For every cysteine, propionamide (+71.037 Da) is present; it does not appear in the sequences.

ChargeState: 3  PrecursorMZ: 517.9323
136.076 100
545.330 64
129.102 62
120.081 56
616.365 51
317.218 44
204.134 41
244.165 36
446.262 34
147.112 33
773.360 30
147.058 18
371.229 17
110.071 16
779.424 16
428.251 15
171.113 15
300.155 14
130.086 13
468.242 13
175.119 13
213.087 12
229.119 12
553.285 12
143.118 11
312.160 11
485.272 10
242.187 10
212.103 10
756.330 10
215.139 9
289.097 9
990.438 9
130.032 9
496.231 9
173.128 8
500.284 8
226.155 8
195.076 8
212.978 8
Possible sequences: {"KIENCNYAVELGK": "50%", "KLENCNYAVELGK": "50%"}
Precursor neutral mass: 1550.775 Da
Marked peaks, assuming the first:
136.076 100 imm. Y
545.330 64 y5+
129.102 62 y1-H2O+
120.081 56 ?
616.365 51 y6+
317.218 44 y3+
204.134 41 y2+
244.165 36 ?
446.262 34 y4+
147.112 33 y1+
773.360 30 b6+
147.058 18 ?
371.229 17 b3+
110.071 16 ?
779.424 16 y7+
428.251 15 y4-H2O+
171.113 15 int AV
300.155 14 int AVE
130.086 13 y1-NH3+
468.242 13 b4-NH3+
175.119 13 ?
213.087 12 ?
229.119 12 int VE
553.285 12 ?
143.118 11 int AV-CO
312.160 11 ?
485.272 10 b4+
242.187 10 b2+
212.103 10 ?
756.330 10 b6-NH3+
215.139 9 ?
289.097 9 int NC
990.438 9 b8-NH3+
130.032 9 ?
496.231 9 ?
173.128 8 ?
500.284 8 ?
226.155 8 ?
195.076 8 ?
212.978 8 ?

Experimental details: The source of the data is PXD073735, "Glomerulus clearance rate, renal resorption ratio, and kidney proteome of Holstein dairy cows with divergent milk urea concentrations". The sample was obtained from Bos taurus. Conditions of this sample: strain: German Holstein; material: kidney cortex and medulla; medium: total mixed ration, 15% crude protein. Protease: trypsin. Data were collected on Q Exactive HF.